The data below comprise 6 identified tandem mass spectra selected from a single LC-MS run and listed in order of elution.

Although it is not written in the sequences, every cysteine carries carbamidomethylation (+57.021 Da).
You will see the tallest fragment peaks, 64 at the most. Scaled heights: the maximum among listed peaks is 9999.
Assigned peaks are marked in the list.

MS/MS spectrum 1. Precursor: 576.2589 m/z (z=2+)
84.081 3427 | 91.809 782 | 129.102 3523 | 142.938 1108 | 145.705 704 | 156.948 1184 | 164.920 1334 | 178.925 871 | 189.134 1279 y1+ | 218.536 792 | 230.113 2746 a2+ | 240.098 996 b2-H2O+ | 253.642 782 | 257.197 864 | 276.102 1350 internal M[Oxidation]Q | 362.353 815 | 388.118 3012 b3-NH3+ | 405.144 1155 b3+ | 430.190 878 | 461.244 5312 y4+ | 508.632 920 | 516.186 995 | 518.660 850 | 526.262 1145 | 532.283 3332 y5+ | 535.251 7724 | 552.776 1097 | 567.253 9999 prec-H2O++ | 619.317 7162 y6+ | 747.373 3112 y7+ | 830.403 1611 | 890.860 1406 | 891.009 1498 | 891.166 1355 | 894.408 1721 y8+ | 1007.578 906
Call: QEM[Oxidation]QSAGSQR[Methyl]
Est. probability: 0.99
Monoisotopic mass: 1150.5037 Da; Error: -0.4 ppm; Backbone bonds with an ion: 6 of 9; Taxon: Homo sapiens

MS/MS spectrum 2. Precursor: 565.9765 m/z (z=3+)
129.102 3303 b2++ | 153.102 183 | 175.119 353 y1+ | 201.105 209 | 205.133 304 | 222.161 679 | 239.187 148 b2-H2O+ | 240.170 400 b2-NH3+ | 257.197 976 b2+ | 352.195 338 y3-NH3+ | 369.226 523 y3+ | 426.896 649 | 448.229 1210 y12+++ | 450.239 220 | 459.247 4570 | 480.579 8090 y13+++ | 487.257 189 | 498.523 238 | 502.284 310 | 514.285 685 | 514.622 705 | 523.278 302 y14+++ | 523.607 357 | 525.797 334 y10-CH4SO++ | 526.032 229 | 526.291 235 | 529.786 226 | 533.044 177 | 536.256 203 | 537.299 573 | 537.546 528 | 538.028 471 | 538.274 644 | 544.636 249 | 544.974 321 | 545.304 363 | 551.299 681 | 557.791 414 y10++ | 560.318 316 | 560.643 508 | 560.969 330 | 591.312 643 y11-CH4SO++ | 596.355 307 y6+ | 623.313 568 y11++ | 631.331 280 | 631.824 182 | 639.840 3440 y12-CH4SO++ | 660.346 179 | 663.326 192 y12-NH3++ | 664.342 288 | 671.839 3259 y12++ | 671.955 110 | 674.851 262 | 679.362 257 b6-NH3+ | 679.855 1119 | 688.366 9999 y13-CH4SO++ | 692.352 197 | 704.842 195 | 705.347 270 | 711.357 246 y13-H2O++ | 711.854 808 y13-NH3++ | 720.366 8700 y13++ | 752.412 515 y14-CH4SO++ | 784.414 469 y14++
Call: KKPPMNSM[Oxidation]R[Methyl]GGLPPR
Est. probability: 0.98
Monoisotopic mass: 1694.9073 Da; Error: +0.2 ppm; Backbone bonds with an ion: 8 of 14; Taxon: Homo sapiens

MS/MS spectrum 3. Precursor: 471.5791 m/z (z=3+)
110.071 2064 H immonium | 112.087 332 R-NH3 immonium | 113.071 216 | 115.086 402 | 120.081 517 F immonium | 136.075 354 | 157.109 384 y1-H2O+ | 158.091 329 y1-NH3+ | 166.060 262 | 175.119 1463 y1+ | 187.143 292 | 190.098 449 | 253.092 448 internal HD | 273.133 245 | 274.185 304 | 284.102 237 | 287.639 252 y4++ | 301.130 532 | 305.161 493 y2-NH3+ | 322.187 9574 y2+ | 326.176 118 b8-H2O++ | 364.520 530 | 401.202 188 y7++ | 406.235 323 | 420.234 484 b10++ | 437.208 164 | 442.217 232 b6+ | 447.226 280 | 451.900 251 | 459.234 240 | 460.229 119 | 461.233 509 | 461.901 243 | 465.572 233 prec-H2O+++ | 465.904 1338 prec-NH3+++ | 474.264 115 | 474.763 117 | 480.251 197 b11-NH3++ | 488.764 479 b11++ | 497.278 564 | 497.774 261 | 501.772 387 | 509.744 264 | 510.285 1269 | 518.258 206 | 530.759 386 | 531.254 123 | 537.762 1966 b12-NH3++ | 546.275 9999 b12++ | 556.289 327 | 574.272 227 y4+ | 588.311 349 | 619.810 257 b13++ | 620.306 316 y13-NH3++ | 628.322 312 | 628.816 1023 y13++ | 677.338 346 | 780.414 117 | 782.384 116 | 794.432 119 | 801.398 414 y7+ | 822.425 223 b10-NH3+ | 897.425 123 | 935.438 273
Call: RGGGGGR[Methyl]GGLHDFR
Est. probability: 0.98
Monoisotopic mass: 1411.7181 Da; Error: -1.9 ppm; Backbone bonds with an ion: 7 of 13; Taxon: Homo sapiens

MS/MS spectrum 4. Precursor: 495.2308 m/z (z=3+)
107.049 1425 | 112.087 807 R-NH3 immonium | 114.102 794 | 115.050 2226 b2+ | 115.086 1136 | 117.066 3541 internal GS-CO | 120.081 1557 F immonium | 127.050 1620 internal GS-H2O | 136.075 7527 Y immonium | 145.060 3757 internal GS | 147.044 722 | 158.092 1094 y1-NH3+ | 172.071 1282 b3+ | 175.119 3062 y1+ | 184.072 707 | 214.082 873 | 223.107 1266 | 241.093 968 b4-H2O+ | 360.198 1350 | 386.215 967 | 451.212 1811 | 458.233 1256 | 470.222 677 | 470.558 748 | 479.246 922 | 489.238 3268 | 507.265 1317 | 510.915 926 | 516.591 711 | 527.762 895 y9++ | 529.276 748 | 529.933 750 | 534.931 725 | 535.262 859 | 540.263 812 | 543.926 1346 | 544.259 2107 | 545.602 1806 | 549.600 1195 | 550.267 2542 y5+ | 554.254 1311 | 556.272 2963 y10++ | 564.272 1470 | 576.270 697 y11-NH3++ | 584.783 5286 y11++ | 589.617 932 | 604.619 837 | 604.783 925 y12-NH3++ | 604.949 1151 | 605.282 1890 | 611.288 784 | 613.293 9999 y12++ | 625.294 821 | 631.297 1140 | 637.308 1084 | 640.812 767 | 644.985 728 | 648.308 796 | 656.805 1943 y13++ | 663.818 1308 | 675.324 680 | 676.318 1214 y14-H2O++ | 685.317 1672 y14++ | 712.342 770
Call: GGGSGGGGNYR[Methyl]GGFNR
Est. probability: 0.99
Monoisotopic mass: 1482.6712 Da; Error: -0.4 ppm; Backbone bonds with an ion: 8 of 15; Taxon: Homo sapiens

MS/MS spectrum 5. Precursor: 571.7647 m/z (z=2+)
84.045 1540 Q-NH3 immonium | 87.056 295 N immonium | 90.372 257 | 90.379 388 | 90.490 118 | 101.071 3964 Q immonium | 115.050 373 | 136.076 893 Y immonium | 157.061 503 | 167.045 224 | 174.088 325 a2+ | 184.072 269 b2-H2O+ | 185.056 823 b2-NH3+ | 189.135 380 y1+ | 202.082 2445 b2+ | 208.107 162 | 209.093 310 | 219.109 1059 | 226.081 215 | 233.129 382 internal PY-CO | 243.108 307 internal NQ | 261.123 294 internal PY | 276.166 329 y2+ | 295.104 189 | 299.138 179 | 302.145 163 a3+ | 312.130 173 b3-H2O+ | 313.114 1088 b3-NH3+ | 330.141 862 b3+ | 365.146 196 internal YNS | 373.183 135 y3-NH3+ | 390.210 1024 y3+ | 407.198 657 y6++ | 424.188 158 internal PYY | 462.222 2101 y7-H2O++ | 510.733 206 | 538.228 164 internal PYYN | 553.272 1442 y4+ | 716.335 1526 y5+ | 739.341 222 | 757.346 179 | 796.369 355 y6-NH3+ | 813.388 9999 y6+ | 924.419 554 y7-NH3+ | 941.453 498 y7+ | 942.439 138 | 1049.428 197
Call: SNQPYYNSR[Methyl]
Est. probability: 0.99
Monoisotopic mass: 1141.5152 Da; Error: -0.3 ppm; Backbone bonds with an ion: 7 of 8; Taxon: Homo sapiens

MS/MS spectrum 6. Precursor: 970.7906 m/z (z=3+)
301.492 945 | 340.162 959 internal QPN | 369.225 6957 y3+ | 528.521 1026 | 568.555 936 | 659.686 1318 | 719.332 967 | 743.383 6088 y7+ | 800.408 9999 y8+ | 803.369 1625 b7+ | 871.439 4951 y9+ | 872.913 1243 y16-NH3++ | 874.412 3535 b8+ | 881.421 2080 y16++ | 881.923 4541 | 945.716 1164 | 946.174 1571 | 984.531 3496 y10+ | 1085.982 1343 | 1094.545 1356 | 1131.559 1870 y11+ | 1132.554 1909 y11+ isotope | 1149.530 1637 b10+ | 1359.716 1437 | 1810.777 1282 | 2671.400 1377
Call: M[Oxidation]LQTQNAAFQPNQYQM[Oxidation]LAGPGGYPPR
Est. probability: 0.90
Monoisotopic mass: 2909.3589 Da; Error: -3.1 ppm; Backbone bonds with an ion: 9 of 25; Taxon: Homo sapiens

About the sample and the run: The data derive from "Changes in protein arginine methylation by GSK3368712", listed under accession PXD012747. This one is from Homo sapiens. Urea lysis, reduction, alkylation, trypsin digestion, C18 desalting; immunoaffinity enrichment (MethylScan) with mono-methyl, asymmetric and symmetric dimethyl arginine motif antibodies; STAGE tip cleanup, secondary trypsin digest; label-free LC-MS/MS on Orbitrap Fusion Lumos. Digest: trypsin. The data were collected using HCD fragmentation.